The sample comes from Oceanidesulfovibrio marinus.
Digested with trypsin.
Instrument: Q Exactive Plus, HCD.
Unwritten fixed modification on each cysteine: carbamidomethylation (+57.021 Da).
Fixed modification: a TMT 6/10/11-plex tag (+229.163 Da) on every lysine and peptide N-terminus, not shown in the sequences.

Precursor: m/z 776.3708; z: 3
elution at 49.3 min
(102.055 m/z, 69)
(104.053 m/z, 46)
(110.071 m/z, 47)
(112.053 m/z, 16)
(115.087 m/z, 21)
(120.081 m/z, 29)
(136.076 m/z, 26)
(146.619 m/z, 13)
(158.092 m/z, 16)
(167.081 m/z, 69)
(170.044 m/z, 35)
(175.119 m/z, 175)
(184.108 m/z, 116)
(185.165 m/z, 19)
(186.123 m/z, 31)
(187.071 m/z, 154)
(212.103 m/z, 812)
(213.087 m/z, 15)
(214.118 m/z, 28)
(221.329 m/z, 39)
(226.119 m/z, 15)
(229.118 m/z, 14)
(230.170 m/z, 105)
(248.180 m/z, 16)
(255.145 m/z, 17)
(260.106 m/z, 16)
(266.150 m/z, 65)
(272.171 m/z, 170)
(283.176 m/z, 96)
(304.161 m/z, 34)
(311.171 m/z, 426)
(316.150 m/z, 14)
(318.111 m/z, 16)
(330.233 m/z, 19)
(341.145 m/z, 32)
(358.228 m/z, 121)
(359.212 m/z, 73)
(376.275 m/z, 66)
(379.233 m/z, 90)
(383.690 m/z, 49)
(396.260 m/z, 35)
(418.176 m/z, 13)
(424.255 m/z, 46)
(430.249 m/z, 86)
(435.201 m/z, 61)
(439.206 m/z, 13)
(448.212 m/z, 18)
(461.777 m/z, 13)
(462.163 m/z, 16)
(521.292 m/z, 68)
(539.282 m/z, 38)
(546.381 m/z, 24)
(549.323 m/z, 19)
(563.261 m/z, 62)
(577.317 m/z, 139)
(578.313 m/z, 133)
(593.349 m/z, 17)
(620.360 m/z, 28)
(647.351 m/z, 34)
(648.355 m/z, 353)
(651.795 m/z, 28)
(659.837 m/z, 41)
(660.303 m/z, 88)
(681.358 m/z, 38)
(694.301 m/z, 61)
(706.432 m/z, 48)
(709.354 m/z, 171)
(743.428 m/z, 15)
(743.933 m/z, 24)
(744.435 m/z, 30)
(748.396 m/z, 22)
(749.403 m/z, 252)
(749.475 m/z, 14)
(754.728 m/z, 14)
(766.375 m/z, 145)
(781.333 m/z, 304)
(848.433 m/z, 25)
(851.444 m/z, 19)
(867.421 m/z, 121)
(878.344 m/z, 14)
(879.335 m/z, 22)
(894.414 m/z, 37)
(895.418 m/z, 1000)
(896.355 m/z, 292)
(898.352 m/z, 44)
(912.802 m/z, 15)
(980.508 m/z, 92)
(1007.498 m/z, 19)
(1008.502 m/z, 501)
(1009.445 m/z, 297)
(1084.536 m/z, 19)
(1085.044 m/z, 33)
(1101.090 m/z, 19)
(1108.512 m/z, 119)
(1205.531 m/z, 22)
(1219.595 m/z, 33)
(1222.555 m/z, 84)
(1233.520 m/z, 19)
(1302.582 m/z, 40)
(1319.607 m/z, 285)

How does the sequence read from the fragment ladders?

Precursor at m/z 776.3708 and 3+, hence neutral mass 2326.091 Da.

Beginning at water plus a proton (19.018), read the y ions from the C-terminus:
y1 175.119: +156.101 = R
y2 304.161: +129.042 = E
y3 435.201: +131.040 = M
y4 563.261: +128.060 = Q
y5 694.301: +131.040 = M
y6 781.333: +87.032 = S
y7 896.355: +115.022 = D
y8 1009.445: +113.090 = L/I
y9 1108.512: +99.067 = V
y10 1222.555: +114.043 = N
y11 1319.607: +97.052 = P
Subtracting the last y ion from MH+: 1007.49 = a gap that this step does not resolve

b series, reading in from the N-terminus, initial value a proton (1.007):
b1 358.228: +357.221 = Q with the terminal +229.16
b2 521.292: +163.064 = Y
b3 578.313: +57.021 = G
b4 709.354: +131.041 = M
b5 766.375: +57.021 = G
b6 895.418: +129.043 = E
b7 1008.502: +113.084 = L/I
b9 1219.595: +211.093 = a gap, perhaps N + P

QYGMGEIPNVIDSMQMER is the matched peptide, and its calculated mass is 2326.096 Da. These steps cannot tell L from I.

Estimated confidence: 99%
Explained peaks: b6 at 895.418, internal PN at 212.103, b7 at 1008.502, internal PNV at 311.171, y6 at 781.333, y8 at 1009.445, y7 at 896.355, y11 at 1319.607, y1 at 175.119, b4 at 709.354, internal GE at 187.071, b5 at 766.375, b3 at 578.313, b1 at 358.228, a6 at 867.421, y9 at 1108.512, internal PN-CO at 184.108, intact tag at 230.170, a7 at 980.508, y11²⁺ at 660.303, y10 at 1222.555, E immonium at 102.055, b2 at 521.292, y4 at 563.261, y5 at 694.301, y3 at 435.201, internal IPNV at 424.255, M immonium at 104.053, y11-NH3 at 1302.582, a4 at 681.358, internal PNVID at 539.282, y2 at 304.161, b9 at 1219.595, internal NV-CO at 186.123, internal NV at 214.118, y11-NH3²⁺ at 651.795, Y immonium at 136.076, y10-NH3 at 1205.531, y7-NH3 at 879.335, a1 at 330.233, internal MGE at 318.111, internal MQ at 260.106, internal DSMQ at 462.163, y1-NH3 at 158.092, y7-H2O at 878.344, internal IDS at 316.150, internal ID at 229.118, y3-NH3 at 418.176